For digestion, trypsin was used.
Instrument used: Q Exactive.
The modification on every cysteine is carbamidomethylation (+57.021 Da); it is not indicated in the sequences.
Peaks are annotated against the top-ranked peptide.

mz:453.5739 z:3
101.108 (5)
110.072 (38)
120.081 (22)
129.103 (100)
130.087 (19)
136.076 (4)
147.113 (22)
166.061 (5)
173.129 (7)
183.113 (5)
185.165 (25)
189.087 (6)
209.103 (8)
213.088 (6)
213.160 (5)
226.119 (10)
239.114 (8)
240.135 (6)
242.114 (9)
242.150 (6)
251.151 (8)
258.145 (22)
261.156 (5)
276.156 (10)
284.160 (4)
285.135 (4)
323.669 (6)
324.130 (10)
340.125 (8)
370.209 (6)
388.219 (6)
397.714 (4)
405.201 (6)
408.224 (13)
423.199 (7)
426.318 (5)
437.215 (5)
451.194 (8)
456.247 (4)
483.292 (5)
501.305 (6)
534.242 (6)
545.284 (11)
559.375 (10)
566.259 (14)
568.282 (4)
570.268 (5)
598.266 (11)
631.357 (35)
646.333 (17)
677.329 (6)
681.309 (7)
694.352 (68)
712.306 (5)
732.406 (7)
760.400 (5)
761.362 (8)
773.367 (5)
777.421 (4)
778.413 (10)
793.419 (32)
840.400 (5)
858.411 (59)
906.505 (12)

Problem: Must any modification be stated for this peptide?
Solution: No modifications to list.

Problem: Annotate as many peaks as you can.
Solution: [(101.108, "a1"), (110.072, "imm. H"), (120.081, "imm. F"), (129.103, "y1-H2O"), (130.087, "y1-NH3"), (147.113, "y1"), (183.113, "b2-NH3"), (242.150, "b5-H2O 2+"), (261.156, "y2"), (284.160, "b3-NH3"), (323.669, "y5 2+"), (370.209, "b4-H2O"), (388.219, "b4"), (408.224, "y3"), (451.194, "PDTH internal"), (483.292, "b5-H2O"), (501.305, "b5"), (545.284, "y4"), (598.266, "PDTHF internal"), (646.333, "y5"), (712.306, "PDTHFN internal"), (761.362, "y6"), (840.400, "y7-H2O"), (858.411, "y7")]

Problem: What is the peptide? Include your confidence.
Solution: KATSIPDTHFNK (confident)
Likely interfering peptide: HADLNKFEEEK/3 at m/z 453.89, with b2 209.103, y2 276.156, b3 324.130, y3 405.201, b4 437.215, y4 534.242, y5 681.309